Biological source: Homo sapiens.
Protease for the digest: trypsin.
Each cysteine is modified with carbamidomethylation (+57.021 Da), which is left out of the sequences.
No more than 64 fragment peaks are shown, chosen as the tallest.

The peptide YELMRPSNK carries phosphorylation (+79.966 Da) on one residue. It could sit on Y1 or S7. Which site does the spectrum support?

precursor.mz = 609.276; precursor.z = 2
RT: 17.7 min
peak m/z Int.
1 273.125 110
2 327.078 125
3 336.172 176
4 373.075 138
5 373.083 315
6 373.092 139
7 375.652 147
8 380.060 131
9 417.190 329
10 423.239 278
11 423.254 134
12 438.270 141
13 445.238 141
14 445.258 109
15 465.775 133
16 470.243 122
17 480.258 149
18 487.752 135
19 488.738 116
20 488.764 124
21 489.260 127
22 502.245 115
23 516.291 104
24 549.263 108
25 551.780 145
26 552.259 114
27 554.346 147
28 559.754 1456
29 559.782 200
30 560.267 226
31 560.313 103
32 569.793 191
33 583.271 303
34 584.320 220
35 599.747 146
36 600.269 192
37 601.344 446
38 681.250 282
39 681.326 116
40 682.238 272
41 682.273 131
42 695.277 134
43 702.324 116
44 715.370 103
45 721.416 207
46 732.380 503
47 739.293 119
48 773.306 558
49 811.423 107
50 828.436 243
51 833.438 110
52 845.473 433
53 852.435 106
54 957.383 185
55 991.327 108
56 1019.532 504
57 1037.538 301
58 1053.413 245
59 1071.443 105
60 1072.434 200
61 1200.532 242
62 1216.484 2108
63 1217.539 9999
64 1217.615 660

The peptide is Y(ph)ELMRPSNK, with the modification on Y1. A fit to y5 at 601.344, y6 at 732.380 and b5 at 773.306 is obtained with Y1 and not with S7.

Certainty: confident, 99%
Assigned peaks:
y4	445.238
y5	601.344
y6	732.380
y7	845.473
y7^2	423.239
y8^2	487.752
b2	373.083
b5	773.306
b7	957.383
b8	1071.443
y5-17	584.320
y6-17	715.370
y7-17	828.436
b8-18	1053.413
precursor-18^2	600.269
precursor	1217.539